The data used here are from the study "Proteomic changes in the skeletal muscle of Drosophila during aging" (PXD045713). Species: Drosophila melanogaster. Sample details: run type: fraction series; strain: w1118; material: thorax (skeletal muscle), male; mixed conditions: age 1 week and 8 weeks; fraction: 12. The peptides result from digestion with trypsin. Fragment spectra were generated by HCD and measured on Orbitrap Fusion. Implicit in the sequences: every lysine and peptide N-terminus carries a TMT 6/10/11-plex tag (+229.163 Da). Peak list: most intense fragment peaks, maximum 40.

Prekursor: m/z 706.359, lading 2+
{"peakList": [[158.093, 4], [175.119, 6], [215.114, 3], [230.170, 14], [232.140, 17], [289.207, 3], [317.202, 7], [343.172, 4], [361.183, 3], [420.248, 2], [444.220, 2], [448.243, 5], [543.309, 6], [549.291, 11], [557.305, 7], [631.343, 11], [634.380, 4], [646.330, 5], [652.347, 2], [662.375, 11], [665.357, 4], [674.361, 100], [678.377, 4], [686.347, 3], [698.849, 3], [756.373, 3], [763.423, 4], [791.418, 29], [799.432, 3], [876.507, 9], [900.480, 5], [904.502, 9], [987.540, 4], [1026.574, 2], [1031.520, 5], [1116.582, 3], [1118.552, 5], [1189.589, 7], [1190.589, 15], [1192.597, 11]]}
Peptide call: SMTIEIM(ox)EGR, probability 99%
Molecular formula: C55[13C]4H103N14[15N]O20S2
Share of listed intensity explained: 78%
Backbone bonds with an ion: 9 of 9
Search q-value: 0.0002
From protein: Succinate dehydrogenase [ubiquinone] flavoprotein subunit, mitochondrial (SdhA, Q94523)
Species: Drosophila melanogaster
Measured neutral mass: 1410.703 Da
Matched peaks: 158.093 = y(1)-NH3, 175.119 = y(1), 215.114 = y(2)-NH3, 230.170 = cleaved tag, 232.140 = y(2), 289.207 = a(1), 317.202 = b(1), 343.172 = y(3)-H2O, 361.183 = y(3), 420.248 = a(2), 444.220 = y(4)-CH4SO, 448.243 = b(2), 549.291 = b(3), 557.305 = y(5)-CH4SO, 634.380 = a(4), 662.375 = b(4), 674.361 = p-CH4SO++, 686.347 = y(6)-CH4SO, 763.423 = a(5), 791.418 = b(5), 799.432 = y(7)-CH4SO, 876.507 = a(6), 900.480 = y(8)-CH4SO, 904.502 = b(6), 987.540 = b(7)-CH4SO, 1031.520 = y(9)-CH4SO, 1116.582 = b(8)-CH4SO